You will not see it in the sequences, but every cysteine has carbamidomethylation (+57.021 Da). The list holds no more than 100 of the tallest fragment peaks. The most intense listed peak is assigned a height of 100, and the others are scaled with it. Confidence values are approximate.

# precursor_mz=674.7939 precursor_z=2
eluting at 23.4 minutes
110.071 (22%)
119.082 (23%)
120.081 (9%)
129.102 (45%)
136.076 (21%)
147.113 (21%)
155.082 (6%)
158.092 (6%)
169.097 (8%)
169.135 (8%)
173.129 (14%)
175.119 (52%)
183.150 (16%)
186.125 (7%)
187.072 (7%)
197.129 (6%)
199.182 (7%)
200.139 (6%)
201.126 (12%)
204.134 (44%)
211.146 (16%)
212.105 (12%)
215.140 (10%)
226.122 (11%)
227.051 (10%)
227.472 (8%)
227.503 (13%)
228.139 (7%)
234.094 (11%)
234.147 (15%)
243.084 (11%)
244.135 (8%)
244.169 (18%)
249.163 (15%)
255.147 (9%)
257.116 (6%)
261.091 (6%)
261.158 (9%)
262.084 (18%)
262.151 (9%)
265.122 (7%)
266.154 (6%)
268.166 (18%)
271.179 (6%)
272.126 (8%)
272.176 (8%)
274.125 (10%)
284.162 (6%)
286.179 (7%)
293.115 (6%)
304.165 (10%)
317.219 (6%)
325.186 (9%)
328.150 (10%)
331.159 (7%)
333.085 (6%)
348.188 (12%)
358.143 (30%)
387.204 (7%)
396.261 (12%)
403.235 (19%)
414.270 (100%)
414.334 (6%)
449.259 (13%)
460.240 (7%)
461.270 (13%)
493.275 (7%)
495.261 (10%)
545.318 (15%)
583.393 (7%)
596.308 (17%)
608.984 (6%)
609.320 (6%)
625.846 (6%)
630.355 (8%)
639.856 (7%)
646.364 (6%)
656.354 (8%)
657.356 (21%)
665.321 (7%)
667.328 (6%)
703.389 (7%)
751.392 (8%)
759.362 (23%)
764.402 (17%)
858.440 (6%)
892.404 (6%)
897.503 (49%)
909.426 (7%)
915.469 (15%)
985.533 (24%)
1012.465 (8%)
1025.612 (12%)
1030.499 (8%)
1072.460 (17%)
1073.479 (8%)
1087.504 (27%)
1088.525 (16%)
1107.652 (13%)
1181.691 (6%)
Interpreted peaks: y1 at 147.113 | y2 at 234.147 | y3 at 348.188 | y4 at 495.261 | y5 at 596.308 | y6 at 759.362 | y7 at 858.440 | y8 at 915.469 | y9 at 1030.499 | y10 at 1087.504 | b2 at 262.084 | y1-H2O at 129.102 | y3-NH3 at 331.159 | y9-H2O at 1012.465 | a2 at 234.094 | imm F at 120.081 | imm Y at 136.076
Proposed sequence: TCGDGVYTFNSK (confident)
PTMs: only the fixed ones
Chemical formula: C57H85N15O21S
Calculated monoisotopic mass: 1347.5765 Da
Share of listed intensity explained: 21%
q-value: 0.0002

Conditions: The sample originates from Bos taurus. Recorded for this sample: strain: Holstein; material: rumen epithelium. Proteolysis was carried out with trypsin. Run on Q Exactive HF, fragmented with HCD.